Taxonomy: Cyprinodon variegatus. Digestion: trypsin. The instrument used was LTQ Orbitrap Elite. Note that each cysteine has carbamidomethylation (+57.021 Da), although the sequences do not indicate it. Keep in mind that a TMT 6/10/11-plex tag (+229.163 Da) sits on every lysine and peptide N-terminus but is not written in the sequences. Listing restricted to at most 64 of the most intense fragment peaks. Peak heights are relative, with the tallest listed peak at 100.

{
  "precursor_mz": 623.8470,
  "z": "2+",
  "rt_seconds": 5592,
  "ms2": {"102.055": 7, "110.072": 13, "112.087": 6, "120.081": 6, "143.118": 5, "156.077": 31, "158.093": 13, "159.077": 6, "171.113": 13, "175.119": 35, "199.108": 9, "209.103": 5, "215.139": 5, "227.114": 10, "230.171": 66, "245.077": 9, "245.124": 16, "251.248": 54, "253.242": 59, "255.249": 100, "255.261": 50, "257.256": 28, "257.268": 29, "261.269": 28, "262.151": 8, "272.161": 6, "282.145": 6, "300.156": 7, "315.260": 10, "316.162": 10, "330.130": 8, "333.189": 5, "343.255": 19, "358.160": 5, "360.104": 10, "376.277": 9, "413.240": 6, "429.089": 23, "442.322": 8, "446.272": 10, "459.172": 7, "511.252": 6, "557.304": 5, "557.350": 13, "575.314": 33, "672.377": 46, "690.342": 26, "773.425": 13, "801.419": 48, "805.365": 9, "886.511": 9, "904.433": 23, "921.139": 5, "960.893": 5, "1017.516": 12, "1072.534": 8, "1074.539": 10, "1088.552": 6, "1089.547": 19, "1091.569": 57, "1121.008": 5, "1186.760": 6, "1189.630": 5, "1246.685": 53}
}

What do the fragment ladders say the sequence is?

The precursor, m/z 623.8470 with charge state 2+, has neutral mass 1245.679 Da.

The y-ion series, read from the C-terminus, with a start of 19.018 (water plus a proton):
y1 175.119: +156.101 = R
y2 262.151: +87.032 = S
y3 333.189: +71.038 = A
y4 446.272: +113.083 = L/I
y5 575.314: +129.042 = E
y6 690.342: +115.028 = D
y7 805.365: +115.023 = D
y8 904.433: +99.068 = V
Step from the final y ion to the whole peptide (MH+): 342.25 = L/I with the terminal +229.16

b series, N-terminal end first, starting from the mass of a proton (1.007):
b1 343.255: +342.248 = L/I with the terminal +229.16
b2 442.322: +99.067 = V
b3 557.350: +115.028 = D
b4 672.377: +115.027 = D
b5 801.419: +129.042 = E

The spectrum is assigned to LVDDELASR, calculated mass 1245.677 Da. The mass differences alone cannot distinguish L from I.

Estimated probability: 0.99
Fragment annotation: 102.06 (Imm-E); 112.09 (Imm-R-17); 158.09 (y1-17); 175.12 (y1); 230.17 (intact tag); 245.12 (y2-17); 262.15 (y2); 272.16 (internal LAS); 315.26 (a1); 316.16 (y3-17); 330.13 (internal VDD); 333.19 (y3); 343.26 (b1); 358.16 (internal DEL); 360.10 (internal DDE); 442.32 (b2); 446.27 (y4); 459.17 (internal VDDE); 557.30 (y5-18); 557.35 (b3); 575.31 (y5); 672.38 (b4); 690.34 (y6); 773.43 (a5); 801.42 (b5); 805.37 (y7); 904.43 (y8); 1246.69 (p)